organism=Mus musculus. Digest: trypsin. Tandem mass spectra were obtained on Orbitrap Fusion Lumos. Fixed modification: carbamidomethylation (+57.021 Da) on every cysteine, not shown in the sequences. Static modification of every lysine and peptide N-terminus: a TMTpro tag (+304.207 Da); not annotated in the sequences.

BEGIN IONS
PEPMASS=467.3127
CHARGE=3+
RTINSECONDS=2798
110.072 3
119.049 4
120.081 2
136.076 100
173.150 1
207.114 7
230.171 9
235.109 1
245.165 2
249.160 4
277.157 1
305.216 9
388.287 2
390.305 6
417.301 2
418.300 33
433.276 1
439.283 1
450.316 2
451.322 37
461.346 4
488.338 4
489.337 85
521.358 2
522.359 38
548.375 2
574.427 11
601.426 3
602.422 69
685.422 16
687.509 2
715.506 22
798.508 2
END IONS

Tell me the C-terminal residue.
Lysine [K].

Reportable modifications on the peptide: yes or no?
No, none.

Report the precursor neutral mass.
Computed: 1398.916 Da. Method: (m/z − 1.00728) × 3.

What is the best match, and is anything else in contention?
- LAILYAK - 0.99

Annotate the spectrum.
136.076 (immonium Y) | 207.114 (internal-YA-CO) | 235.109 (internal-YA) | 249.160 (internal-LY-CO) | 277.157 (internal-LY) | 305.216 (cleaved tag) | 390.305 (a1) | 418.300 (b1) | 451.322 (y1) | 461.346 (a2) | 489.337 (b2) | 522.359 (y2) | 574.427 (a3) | 602.422 (b3) | 685.422 (y3) | 687.509 (a4) | 715.506 (b4) | 798.508 (y4)